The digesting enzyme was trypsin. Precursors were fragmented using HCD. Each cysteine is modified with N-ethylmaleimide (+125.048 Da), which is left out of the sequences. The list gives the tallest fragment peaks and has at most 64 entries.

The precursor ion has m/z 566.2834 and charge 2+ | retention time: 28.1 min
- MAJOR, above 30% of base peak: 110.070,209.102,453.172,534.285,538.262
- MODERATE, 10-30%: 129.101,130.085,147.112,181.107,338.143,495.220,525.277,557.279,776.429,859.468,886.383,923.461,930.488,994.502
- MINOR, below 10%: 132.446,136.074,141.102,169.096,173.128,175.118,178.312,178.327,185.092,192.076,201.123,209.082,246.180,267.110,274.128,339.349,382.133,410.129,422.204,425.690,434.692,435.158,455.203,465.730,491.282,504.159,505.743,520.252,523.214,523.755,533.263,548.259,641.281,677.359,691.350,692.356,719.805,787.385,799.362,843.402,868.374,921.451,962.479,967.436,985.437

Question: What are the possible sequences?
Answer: HAM[+15.9949]VWGTSVK - very high

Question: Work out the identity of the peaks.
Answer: 147.11 = y1, 246.18 = y2, 491.28 = y5, 677.36 = y6, 776.43 = y7, 923.46 = y8, 994.50 = y9, 209.10 = b2, 455.20 = b4, 641.28 = b5, 799.36 = b7, 886.38 = b8, 985.44 = b9, 129.10 = y1-H2O, 130.09 = y1-NH3, 859.47 = y8-CH4SO, 868.37 = b8-H2O, 434.69 = b8-H2O^2, 921.45 = b9-CH4SO, 967.44 = b9-H2O, 181.11 = a2, 534.29 = prec-CH4SO^2, 557.28 = prec-H2O^2, 110.07 = H immonium

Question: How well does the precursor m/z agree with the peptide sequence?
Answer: We calculate m/z 566.2844, so the error is -1.8 ppm.

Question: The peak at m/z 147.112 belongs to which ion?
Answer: The ion y1 accounts for m/z 147.112: the last residue (K), charge 1+.